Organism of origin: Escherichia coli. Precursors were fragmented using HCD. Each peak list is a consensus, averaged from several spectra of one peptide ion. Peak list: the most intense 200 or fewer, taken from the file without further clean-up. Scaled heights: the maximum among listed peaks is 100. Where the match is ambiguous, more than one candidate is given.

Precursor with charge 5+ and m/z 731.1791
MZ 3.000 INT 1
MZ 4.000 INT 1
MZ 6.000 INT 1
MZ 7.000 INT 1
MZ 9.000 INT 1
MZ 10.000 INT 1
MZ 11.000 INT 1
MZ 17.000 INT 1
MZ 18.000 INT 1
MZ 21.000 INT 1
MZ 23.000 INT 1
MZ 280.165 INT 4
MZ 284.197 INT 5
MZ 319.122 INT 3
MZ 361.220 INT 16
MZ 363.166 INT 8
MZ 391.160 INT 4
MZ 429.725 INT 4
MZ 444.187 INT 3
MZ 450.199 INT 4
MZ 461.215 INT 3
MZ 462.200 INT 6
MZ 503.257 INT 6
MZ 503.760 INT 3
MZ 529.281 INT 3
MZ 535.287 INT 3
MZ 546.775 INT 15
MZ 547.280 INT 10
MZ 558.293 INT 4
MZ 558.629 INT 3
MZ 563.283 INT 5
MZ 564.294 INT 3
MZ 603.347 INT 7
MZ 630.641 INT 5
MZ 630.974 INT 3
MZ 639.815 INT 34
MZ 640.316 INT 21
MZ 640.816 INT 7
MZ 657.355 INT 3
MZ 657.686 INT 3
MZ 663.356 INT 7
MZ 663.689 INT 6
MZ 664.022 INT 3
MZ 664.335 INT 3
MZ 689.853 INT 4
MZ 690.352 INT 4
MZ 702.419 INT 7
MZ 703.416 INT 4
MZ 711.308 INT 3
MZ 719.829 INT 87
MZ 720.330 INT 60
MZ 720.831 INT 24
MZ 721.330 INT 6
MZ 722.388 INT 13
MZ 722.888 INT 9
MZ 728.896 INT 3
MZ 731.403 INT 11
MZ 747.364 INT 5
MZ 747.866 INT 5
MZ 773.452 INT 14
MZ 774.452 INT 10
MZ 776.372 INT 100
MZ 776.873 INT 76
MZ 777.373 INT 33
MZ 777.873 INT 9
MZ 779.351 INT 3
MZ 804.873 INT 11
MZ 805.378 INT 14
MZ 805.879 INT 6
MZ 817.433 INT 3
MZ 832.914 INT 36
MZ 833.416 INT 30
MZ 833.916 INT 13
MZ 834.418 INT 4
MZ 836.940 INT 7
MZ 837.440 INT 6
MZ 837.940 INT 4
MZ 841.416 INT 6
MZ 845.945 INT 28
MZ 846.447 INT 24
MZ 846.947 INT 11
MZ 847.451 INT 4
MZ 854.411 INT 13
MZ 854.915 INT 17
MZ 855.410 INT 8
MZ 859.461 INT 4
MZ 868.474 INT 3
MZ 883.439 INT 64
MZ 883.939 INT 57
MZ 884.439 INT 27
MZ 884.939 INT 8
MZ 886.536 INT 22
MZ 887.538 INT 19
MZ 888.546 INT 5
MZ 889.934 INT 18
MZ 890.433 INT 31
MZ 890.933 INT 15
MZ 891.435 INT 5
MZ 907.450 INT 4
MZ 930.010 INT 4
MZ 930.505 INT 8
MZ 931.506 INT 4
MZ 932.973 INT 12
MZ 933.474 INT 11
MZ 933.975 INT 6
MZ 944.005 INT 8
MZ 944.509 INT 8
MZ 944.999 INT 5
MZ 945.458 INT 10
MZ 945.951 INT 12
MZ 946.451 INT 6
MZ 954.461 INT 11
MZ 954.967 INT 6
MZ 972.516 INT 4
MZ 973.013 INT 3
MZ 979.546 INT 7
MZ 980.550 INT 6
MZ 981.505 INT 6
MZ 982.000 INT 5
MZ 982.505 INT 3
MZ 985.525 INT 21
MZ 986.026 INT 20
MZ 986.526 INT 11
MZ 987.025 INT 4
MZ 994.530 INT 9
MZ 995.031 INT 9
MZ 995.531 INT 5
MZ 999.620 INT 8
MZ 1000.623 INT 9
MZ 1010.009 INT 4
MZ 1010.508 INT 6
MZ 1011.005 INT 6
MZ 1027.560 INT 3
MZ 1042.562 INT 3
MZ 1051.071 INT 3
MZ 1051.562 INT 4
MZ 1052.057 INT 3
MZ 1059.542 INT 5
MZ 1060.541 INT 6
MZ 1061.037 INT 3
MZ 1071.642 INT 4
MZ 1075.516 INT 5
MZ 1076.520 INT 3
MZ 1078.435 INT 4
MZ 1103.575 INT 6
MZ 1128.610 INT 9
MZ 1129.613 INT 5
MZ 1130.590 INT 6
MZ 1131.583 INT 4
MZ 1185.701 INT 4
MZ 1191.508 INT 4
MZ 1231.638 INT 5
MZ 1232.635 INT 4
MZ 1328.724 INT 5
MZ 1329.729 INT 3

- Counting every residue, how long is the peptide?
  It has 32 residues.

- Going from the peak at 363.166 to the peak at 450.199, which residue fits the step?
  Gap: 87.033 | Match: serine (S) | Residue mass: 87.032

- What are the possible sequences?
  YAQSLTDKPVKGMLTGPVTILC[+57.0215]WSFPREDVSR 99%

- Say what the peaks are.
  m/z 361.220: y3
m/z 429.725: y7++
m/z 503.257: y8++
m/z 546.775: y9++
m/z 639.815: y10++
m/z 719.829: y11++
m/z 776.372: y12++
m/z 832.914: y13++
m/z 883.439: y14++
m/z 932.973: y15++
m/z 981.505: y16++
m/z 1010.009: y17++
m/z 1060.541: y18++
m/z 363.166: b3
m/z 450.199: b4
m/z 563.283: b5
m/z 664.335: b6
m/z 779.351: b7
m/z 907.450: b8
m/z 1103.575: b10
m/z 817.433: b15++
m/z 845.945: b16++
m/z 564.294: b16+++
m/z 944.005: b18++
m/z 994.530: b19++
m/z 663.356: b19+++
m/z 1051.071: b20++
m/z 1059.542: b28+++
m/z 841.416: y7-NH3
m/z 1075.516: y9-NH3
m/z 890.433: b8-NH3
m/z 836.940: b16-H2O++
m/z 985.525: b19-H2O++
m/z 1042.562: b20-NH3++
m/z 535.287: a5
m/z 503.760: y8++ isotope
m/z 547.280: y9++ isotope
m/z 640.316: y10++ isotope
m/z 640.816: y10++ 2nd isotope
m/z 663.689: b19+++ isotope
m/z 664.022: b19+++ 2nd isotope
m/z 720.330: y11++ isotope
m/z 720.831: y11++ 2nd isotope
m/z 721.330: y11++ 3rd isotope
m/z 776.873: y12++ isotope
m/z 777.373: y12++ 2nd isotope
m/z 777.873: y12++ 3rd isotope
m/z 833.416: y13++ isotope
m/z 833.916: y13++ 2nd isotope
m/z 834.418: y13++ 3rd isotope
m/z 837.440: b16-H2O++ isotope
m/z 837.940: b16-H2O++ 2nd isotope
m/z 846.447: b16++ isotope
m/z 846.947: b16++ 2nd isotope
m/z 847.451: b16++ 3rd isotope
m/z 883.939: y14++ isotope
m/z 884.439: y14++ 2nd isotope
m/z 884.939: y14++ 3rd isotope
m/z 891.435: b8-NH3 isotope
m/z 933.474: y15++ isotope
m/z 933.975: y15++ 2nd isotope
m/z 944.509: b18++ isotope
m/z 944.999: b18++ 2nd isotope
m/z 982.000: y16++ isotope
m/z 982.505: y16++ 2nd isotope
m/z 986.026: b19-H2O++ isotope
m/z 986.526: b19-H2O++ 2nd isotope
m/z 987.025: b19-H2O++ 3rd isotope
m/z 995.031: b19++ isotope
m/z 995.531: b19++ 2nd isotope
m/z 1010.508: y17++ isotope
m/z 1011.005: y17++ 2nd isotope
m/z 1051.562: b20++ isotope
m/z 1052.057: b20++ 2nd isotope
m/z 1061.037: y18++ isotope
m/z 1076.520: y9-NH3 isotope

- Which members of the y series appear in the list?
  y3, y7, y8, y9, y10, y11, y12, y13, y14, y15, y16, y17 and y18.

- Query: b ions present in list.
  b3, b4, b5, b6, b7, b8, b10, b15, b16, b18, b19, b20 and b28.